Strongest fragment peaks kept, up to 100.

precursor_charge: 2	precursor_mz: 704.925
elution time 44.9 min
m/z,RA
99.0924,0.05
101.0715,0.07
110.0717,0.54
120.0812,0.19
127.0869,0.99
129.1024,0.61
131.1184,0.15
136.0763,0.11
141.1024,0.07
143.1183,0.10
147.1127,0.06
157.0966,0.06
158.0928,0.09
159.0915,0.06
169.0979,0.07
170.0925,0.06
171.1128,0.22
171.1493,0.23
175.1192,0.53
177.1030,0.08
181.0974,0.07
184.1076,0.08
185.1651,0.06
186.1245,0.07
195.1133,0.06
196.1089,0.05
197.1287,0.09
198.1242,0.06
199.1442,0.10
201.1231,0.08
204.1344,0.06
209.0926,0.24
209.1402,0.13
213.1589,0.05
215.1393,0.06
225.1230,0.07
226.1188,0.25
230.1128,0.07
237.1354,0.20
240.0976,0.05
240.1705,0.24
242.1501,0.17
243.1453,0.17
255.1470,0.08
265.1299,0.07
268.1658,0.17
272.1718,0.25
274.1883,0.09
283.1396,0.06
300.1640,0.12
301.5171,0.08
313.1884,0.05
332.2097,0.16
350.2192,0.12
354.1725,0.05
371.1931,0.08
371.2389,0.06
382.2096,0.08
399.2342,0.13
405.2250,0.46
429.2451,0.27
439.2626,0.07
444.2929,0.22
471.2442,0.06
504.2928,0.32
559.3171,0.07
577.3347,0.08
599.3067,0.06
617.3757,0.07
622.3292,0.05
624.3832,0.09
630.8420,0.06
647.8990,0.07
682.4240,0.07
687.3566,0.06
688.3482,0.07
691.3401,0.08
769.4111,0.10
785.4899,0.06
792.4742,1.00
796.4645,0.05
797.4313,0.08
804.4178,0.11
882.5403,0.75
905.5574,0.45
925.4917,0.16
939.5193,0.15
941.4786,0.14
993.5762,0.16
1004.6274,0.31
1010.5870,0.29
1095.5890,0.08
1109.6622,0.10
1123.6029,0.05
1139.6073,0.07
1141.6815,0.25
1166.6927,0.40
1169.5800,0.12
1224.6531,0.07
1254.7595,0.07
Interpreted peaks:
ion	m/z
y_1 +R	175.1192
y_6	624.3832
y_8 +PA	792.4742
y_9 +L	905.5574
y_10 +V	1004.6274
y_11 +H	1141.6815
y_12 +L	1254.7595
b_2 +(+57.02)-PL	268.1658
b_3 +H	405.2250
b_4 +V	504.2928
b_5 +L	617.3757
y_1-NH3	158.0928
y_4-NH3	439.2626
a_1	127.0869
a_2	240.1705
int. LHV	350.2192
Imm-H	110.0717
Likeliest peptide: (+57.02)-PLHVLPAPAPALR
Reliability: leaning
Close rivals: nothing close
Probably mixed in: NKGVQPLLDAVVR (2+, m/z 704.92): b_2 243.1453, y_2 274.1883, b_4 399.2342, y_4 444.2929, y_5 559.3171, y_7 785.4899, y_8 882.5403, y_10 1109.6622, y_11 1166.6927

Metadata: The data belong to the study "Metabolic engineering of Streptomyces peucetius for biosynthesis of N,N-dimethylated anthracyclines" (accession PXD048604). Sampled organism(s): Streptomyces peucetius subsp. caesius. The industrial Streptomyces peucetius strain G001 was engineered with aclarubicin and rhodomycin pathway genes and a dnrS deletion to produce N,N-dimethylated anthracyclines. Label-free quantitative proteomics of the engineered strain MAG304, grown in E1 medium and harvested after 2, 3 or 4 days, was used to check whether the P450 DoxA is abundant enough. Peptides were generated by digestion with trypsin. Tandem mass spectra were obtained on Q Exactive HF by means of HCD fragmentation.